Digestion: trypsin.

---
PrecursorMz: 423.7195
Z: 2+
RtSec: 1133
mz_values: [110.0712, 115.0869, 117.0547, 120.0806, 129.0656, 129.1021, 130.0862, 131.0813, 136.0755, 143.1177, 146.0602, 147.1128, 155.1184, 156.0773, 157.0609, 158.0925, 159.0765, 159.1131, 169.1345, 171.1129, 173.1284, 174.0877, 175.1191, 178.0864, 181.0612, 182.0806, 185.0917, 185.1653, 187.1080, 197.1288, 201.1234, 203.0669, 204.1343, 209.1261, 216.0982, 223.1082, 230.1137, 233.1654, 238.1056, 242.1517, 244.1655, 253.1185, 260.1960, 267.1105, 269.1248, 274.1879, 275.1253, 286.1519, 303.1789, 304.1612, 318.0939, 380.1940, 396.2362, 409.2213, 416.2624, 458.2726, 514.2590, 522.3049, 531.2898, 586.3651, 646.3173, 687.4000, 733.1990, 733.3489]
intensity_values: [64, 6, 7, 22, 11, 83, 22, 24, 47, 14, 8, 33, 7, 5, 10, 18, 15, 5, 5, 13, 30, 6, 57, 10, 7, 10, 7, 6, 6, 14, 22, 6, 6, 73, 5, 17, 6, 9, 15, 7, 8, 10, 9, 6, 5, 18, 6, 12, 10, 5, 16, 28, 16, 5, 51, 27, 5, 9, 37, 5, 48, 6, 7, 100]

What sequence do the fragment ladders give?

The precursor at m/z 423.7195 with charge 2+ has a neutral mass of 845.424 Da.

y series read C-terminus first; origin at water plus a proton (19.018):
y1 175.1191: +156.1013 = R
y2 303.1789: +128.0598 = Q
y3 416.2624: +113.0835 = L/I
y4 531.2898: +115.0274 = D
y5 646.3173: +115.0275 = D
y6 733.3489: +87.0316 = S
Spacing between the final y ion and MH+: 113.08 = L/I

The matched sequence, LSDDLQR, has a theoretical mass of 845.424 Da. The ladders do not distinguish L from I.

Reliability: firm
Fragment annotation: y6 733.3489, y1 175.1191, y3 416.2624, y5 646.3173, y4 531.2898, a2 173.1284, b2 201.1234, y1-NH3 158.0925, internal-SDD 318.0939, y2-NH3 286.1519, y2 303.1789, y4-NH3 514.2590